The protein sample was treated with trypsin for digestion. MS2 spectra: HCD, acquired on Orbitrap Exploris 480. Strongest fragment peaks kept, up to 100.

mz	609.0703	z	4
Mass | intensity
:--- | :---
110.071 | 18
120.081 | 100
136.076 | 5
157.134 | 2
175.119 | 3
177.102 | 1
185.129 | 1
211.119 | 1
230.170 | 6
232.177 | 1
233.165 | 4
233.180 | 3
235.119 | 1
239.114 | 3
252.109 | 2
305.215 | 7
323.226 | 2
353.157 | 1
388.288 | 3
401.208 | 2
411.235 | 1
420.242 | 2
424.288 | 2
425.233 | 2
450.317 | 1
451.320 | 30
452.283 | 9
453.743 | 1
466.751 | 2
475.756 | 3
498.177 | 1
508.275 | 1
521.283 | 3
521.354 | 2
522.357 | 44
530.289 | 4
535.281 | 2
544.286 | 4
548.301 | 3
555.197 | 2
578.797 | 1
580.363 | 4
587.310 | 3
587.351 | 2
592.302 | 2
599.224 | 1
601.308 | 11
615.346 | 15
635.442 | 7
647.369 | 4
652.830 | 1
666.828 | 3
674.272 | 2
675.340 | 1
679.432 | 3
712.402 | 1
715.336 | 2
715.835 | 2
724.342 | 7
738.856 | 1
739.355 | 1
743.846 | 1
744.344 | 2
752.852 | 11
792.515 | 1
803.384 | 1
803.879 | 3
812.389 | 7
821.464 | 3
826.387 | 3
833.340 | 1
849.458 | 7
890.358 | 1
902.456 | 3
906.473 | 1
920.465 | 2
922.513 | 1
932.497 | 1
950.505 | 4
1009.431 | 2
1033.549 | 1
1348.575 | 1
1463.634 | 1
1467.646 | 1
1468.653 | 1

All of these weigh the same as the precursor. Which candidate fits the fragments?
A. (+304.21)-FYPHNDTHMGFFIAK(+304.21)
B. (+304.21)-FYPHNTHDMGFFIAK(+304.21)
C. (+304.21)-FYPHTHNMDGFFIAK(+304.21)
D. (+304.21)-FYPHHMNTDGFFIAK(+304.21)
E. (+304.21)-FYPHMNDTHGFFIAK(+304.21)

The answer is C. b and y ion matches: 11 for A, 13 for B, 17 for C, 12 for D and 11 for E.

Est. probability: 99%
Ion assignments: 451.320 = y1, 522.357 = y2, 635.442 = y3, 452.283 = b1, 615.346 = b2, 712.402 = b3, 849.458 = b4, 425.233 = b4++, 950.505 = b5, 475.756 = b5++, 544.286 = b6++, 601.308 = b7++, 401.208 = b7+++, 666.828 = b8++, 724.342 = b9++, 752.852 = b10++, 826.387 = b11++, 932.497 = b5-H2O, 466.751 = b5-H2O++, 535.281 = b6-H2O++, 592.302 = b7-H2O++, 715.336 = b9-H2O++, 715.835 = b9-NH3++, 743.846 = b10-H2O++, 744.344 = b10-NH3++, 424.288 = a1, 587.351 = a2, 821.464 = a4, 922.513 = a5, 157.134 = IA-CO internal, 185.129 = IA internal, 211.119 = HT-CO internal, 235.119 = PH internal, 239.114 = HT internal, 252.109 = HN internal, 353.157 = THN internal, 498.177 = HNMD internal, 110.071 = immonium H, 120.081 = immonium F, 136.076 = immonium Y, 305.215 = tag ion